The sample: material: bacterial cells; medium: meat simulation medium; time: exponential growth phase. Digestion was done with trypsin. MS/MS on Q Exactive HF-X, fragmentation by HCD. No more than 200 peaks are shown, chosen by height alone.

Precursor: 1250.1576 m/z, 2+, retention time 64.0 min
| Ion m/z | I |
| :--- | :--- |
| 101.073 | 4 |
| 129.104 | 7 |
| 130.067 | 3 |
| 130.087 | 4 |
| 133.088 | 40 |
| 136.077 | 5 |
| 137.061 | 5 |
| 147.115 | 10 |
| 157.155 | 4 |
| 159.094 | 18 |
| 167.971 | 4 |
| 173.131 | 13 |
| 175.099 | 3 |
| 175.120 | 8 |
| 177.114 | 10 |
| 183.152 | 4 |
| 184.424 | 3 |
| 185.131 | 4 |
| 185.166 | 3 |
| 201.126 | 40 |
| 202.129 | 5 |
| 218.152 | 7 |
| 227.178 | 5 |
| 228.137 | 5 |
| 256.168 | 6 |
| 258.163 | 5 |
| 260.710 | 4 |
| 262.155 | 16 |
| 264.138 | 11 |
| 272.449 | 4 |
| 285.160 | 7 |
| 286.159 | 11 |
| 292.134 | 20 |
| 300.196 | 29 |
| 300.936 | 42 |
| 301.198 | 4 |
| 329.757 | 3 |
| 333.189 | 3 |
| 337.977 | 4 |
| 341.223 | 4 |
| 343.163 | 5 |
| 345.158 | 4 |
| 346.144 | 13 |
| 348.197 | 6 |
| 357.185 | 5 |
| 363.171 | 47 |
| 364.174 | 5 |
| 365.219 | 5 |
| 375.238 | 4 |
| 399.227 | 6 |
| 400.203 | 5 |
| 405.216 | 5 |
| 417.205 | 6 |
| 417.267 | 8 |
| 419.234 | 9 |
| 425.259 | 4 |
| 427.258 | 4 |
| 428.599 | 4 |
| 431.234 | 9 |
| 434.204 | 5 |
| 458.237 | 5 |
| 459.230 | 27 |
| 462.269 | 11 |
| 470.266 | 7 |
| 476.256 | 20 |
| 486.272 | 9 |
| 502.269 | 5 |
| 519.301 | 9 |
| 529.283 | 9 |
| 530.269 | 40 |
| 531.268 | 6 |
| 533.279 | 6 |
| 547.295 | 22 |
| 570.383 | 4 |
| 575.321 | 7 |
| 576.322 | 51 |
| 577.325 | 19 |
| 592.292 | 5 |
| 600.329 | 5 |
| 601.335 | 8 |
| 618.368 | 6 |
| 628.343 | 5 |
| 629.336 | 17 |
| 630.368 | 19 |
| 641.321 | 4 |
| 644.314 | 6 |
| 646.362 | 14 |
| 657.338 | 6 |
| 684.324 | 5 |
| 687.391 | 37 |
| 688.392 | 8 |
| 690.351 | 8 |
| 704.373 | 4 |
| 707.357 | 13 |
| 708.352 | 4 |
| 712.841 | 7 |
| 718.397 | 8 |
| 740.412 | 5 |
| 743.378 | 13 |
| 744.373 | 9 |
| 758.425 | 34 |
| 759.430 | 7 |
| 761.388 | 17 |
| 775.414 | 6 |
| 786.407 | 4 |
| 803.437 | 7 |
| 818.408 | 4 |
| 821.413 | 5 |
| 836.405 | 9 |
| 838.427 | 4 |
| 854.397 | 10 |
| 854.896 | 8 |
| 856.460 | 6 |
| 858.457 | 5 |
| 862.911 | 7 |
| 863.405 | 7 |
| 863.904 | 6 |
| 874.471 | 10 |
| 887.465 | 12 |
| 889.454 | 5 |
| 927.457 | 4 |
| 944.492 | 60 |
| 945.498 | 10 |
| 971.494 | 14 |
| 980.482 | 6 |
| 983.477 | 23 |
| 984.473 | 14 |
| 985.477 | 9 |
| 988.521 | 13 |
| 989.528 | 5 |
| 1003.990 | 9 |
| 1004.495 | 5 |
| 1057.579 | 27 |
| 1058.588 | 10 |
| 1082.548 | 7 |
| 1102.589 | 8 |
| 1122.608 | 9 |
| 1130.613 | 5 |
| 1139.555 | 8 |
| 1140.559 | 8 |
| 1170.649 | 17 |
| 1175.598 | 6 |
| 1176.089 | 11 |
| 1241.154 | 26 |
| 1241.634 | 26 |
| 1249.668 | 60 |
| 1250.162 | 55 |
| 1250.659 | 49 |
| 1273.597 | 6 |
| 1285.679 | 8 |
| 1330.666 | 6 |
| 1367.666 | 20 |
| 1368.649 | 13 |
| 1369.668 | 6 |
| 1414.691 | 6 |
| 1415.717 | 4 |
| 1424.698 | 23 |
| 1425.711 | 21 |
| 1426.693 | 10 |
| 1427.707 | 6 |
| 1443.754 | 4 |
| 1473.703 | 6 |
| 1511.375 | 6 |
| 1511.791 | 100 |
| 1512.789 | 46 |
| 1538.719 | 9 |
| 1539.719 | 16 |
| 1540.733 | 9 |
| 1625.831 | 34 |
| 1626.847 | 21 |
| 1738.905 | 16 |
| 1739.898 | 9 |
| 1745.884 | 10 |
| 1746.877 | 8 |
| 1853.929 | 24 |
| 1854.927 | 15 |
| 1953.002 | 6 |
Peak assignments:
175.120: y1
262.155: y2
375.238: y3
462.269: y4
630.368: y6
687.391: y7
758.425: y8
887.465: y9
944.492: y10
1057.579: y11
1170.649: y12
1285.679: y13
1511.791: y15
1625.831: y16
1738.905: y17
1853.929: y18
1953.002: y19
292.134: b2
363.171: b3
476.256: b4
547.295: b5
646.362: b6
761.388: b7
874.471: b8
988.521: b9
740.412: y8-18
927.457: y10-17
345.158: b3-18
346.144: b3-17
458.237: b4-18
459.230: b4-17
529.283: b5-18
530.269: b5-17
628.343: b6-18
629.336: b6-17
743.378: b7-18
856.460: b8-18
971.494: b9-17
1424.698: b13-18
101.073: a1
264.138: a2
519.301: a5
618.368: a6
1241.154: p-18^2
1241.634: p-17^2
173.131: internal-SI-28
185.131: internal-AL
201.126: internal-SI
227.178: internal-LL
228.137: internal-LN
256.168: internal-ALA
343.163: internal-DLN
348.197: internal-YAL
399.227: internal-LAVD
419.234: internal-YALA
136.077: immonium Y
202.129: internal-SI isotope
364.174: b3 isotope
531.268: b5-17 isotope
688.392: y7 isotope
759.430: y8 isotope
945.498: y10 isotope
989.528: b9 isotope
1058.588: y11 isotope
1425.711: b13-18 isotope
1512.789: y15 isotope
1626.847: y16 isotope
1739.898: y17 isotope
1854.927: y18 isotope
Candidate peptides:
  QYALAVDLNPEDLLGEAGPASISR (confident)
Mods: none | Molecular formula: C109H175N29O38 | Cleavages seen: 20 of 23 | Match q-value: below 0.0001 | Measured neutral mass: 2498.301 Da | Order not fixed by the main ion series: Q1-Y2, P10-E11, P19-A20